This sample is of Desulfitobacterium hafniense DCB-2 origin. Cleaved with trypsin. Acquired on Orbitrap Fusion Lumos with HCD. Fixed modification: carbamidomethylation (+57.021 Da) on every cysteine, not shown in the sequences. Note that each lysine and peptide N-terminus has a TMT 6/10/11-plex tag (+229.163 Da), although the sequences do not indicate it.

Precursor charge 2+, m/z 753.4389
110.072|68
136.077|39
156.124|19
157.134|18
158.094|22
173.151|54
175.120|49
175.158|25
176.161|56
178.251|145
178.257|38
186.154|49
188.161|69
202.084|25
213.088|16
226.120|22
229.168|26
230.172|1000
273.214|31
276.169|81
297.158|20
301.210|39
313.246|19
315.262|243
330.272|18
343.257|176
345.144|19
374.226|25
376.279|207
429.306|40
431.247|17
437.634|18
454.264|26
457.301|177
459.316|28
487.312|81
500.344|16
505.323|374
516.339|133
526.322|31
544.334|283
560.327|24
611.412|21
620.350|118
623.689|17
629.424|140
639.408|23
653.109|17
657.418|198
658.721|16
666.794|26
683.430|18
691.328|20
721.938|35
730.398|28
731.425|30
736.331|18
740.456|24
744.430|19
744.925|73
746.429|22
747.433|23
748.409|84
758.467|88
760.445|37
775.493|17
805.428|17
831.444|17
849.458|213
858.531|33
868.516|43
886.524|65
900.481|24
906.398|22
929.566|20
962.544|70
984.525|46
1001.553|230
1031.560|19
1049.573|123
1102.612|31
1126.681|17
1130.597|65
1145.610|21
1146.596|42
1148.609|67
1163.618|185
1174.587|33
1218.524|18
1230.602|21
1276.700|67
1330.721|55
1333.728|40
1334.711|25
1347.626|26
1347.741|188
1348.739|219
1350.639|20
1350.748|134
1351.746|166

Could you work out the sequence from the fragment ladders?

The precursor at m/z 753.4389 with charge 2+ has a neutral mass of 1504.863 Da.

Beginning at water plus a proton (19.018), read the y ions from the C-terminus:
y1 376.279: +357.261 = K(+229.16)
y2 505.323: +129.044 = E
y3 620.350: +115.027 = D
y4 748.409: +128.059 = Q
y5 849.458: +101.049 = T
y6 962.544: +113.086 = L/I
y7 1049.573: +87.029 = S
y8 1163.618: +114.045 = N
What remains between the final y ion and the whole peptide (MH+)? 342.25 = L/I with the terminal +229.16

Take a proton (1.007) as the start and read the b series from the N-terminus:
b1 343.257: +342.250 = L/I with the terminal +229.16
b2 457.301: +114.044 = N
b3 544.334: +87.033 = S
b4 657.418: +113.084 = L/I
b5 758.467: +101.049 = T
b6 886.524: +128.057 = Q
b7 1001.553: +115.029 = D
b8 1130.597: +129.044 = E
Step from the final b ion to the whole peptide (MH+ - H2O): 357.26 = K(+229.16)

The sequence assigned to this spectrum is INSITQDEK, and its computed mass is 1504.850 Da. Note that the steps do not separate L from I.

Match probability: 0.99
Assigned peaks:
* 202.08 = internal NS
* 230.17 = intact tag
* 315.26 = a1
* 343.26 = b1
* 345.14 = internal TQD
* 376.28 = y1
* 429.31 = a2
* 457.30 = b2
* 487.31 = y2-18
* 505.32 = y2
* 516.34 = a3
* 526.32 = b3-18
* 544.33 = b3
* 620.35 = y3
* 629.42 = a4
* 639.41 = b4-18
* 657.42 = b4
* 730.40 = y4-18
* 740.46 = b5-18
* 744.43 = precursor-18^2
* 744.93 = precursor-17^2
* 748.41 = y4
* 758.47 = b5
* 831.44 = y5-18
* 849.46 = y5
* 858.53 = a6
* 868.52 = b6-18
* 886.52 = b6
* 962.54 = y6
* 984.53 = b7-17
* 1001.55 = b7
* 1031.56 = y7-18
* 1049.57 = y7
* 1130.60 = b8
* 1145.61 = y8-18
* 1146.60 = y8-17
* 1163.62 = y8